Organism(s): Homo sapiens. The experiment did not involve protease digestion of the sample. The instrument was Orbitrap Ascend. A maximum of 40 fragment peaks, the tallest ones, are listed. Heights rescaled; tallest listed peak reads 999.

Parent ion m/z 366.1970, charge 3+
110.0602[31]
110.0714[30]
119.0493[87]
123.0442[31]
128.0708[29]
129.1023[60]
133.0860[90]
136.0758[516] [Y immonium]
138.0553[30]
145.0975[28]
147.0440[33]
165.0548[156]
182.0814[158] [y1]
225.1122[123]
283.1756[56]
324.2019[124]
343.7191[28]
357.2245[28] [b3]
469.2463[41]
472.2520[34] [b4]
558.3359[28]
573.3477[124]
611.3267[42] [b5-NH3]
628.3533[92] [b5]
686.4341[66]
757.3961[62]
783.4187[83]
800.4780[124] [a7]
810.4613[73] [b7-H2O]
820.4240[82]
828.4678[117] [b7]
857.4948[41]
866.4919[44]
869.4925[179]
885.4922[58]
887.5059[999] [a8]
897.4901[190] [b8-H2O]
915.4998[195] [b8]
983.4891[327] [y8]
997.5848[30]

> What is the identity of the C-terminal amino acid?
Y, that is, tyrosine.

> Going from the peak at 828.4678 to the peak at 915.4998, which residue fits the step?
gap=87.0320; residue=serine (S); residue mass=87.0320

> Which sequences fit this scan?
ISRDRLSSY, probability 98%

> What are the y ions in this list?
y1 and y8.